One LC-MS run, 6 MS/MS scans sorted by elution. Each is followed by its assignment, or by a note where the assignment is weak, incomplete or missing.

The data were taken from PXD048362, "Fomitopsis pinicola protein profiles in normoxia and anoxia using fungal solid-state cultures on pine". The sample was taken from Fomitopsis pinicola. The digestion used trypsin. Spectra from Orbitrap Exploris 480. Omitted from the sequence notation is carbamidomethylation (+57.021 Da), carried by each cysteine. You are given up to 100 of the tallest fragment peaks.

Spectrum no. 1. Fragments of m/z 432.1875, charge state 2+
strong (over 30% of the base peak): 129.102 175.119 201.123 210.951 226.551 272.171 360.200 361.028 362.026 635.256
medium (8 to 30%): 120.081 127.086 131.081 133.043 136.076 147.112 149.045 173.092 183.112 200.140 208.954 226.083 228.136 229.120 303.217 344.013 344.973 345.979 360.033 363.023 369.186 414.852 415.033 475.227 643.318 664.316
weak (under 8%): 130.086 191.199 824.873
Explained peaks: 133.043 -> imm. C(cam), 175.119 -> y1, 201.123 -> a2, 229.120 -> b2, 360.200 -> y3, 475.227 -> y4, 635.256 -> y5
Proposed sequence: DLCDANR [tentative, 60%]

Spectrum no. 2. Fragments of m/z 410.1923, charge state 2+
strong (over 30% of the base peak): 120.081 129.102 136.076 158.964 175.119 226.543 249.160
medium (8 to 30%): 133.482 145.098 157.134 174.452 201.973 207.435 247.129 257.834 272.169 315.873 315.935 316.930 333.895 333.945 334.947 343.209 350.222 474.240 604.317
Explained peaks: 175.119 -> y1, 474.240 -> y4
Proposed sequence: KGCSPDR [tentative, 55%]

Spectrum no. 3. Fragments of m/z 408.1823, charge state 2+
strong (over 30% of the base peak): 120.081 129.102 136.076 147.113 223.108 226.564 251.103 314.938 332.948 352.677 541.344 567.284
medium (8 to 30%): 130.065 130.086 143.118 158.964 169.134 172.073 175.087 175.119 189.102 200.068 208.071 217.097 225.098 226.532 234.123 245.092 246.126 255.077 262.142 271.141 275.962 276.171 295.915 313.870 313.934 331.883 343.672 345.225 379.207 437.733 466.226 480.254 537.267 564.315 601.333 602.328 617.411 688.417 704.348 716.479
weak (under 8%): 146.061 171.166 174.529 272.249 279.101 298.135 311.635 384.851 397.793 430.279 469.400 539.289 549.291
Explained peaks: 120.081 -> imm. F, 129.102 -> y1-H2O, 130.086 -> y1-NH3, 136.076 -> imm. Y, 147.113 -> y1, 251.103 -> a2, 262.142 -> y2, 279.101 -> b2, 466.226 -> y4, 537.267 -> y5
Proposed sequence: DYAGFDK [doubtful, 30%]

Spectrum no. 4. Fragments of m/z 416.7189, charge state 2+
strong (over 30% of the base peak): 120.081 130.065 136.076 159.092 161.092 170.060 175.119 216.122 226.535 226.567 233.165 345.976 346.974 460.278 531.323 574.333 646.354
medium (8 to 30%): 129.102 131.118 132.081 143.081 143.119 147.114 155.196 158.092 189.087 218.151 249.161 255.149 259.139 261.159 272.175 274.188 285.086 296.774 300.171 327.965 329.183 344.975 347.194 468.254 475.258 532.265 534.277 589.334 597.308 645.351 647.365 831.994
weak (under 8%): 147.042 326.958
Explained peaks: none
Proposed sequence: not identified

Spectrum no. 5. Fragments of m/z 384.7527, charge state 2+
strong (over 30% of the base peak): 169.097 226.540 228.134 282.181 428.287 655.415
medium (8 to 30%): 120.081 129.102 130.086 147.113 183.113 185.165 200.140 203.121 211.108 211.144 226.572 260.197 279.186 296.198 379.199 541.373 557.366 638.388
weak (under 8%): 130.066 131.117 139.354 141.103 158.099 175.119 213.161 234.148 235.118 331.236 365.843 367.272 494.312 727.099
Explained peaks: 129.102 -> y1-H2O, 130.086 -> y1-NH3, 141.103 -> int. PA-CO, 147.113 -> y1, 169.097 -> int. PA, 200.140 -> a2, 211.108 -> b2-NH3, 211.144 -> int. IP, 228.134 -> b2, 260.197 -> y2, 282.181 -> int. IPA, 331.236 -> y3, 428.287 -> y4, 541.373 -> y5, 638.388 -> y6-NH3, 655.415 -> y6
Proposed sequence: LNIPAIK [fairly confident, 95%]

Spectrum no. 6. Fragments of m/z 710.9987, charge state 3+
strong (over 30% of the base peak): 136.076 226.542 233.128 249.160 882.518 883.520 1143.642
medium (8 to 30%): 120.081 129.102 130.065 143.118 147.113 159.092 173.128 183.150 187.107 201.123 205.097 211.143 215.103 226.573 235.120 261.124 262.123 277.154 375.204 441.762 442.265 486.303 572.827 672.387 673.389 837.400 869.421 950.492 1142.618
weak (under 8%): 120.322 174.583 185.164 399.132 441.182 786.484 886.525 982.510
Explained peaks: none
Proposed sequence: no peptide assigned